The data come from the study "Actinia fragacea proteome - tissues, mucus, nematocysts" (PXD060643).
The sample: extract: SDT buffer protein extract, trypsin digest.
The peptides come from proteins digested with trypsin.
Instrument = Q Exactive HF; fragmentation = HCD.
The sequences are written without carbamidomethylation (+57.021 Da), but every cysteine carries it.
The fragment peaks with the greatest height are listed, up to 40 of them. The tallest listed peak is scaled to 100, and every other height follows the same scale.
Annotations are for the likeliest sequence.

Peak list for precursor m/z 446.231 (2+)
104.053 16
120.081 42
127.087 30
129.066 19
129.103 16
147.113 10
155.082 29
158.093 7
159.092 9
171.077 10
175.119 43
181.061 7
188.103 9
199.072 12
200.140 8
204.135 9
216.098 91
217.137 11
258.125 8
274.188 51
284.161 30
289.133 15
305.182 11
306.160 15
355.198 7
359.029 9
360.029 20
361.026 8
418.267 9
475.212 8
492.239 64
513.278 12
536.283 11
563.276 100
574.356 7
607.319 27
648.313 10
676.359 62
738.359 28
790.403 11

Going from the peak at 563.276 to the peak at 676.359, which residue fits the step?
The separation is 113.083, consistent with leucine or isoleucine (L/I) at residue mass 113.084.

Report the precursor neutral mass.
890.447 Da = 2 × (m/z − 1.00728).

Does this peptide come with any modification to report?
Nope.

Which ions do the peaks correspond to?
104.05 [immonium M], 158.09 [y1-NH3], 159.09 [immonium W], 175.12 [y1], 188.10 [a2], 199.07 [b2-NH3], 216.10 [b2], 258.13 [int AW], 289.13 [y2-NH3], 306.16 [y2], 475.21 [y3-NH3], 492.24 [y3], 563.28 [y4], 676.36 [y5], 790.40 [y6]

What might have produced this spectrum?
TNIAWMR
Confidence: 99%
Next best: none in contention

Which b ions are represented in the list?
b2.

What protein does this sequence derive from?
Uncharacterized protein LOC116297746 (LOC116297746, A0A6P8I265, Actinia tenebrosa), residues 873 to 879.

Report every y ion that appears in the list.
y1, y2, y3, y4, y5 and y6.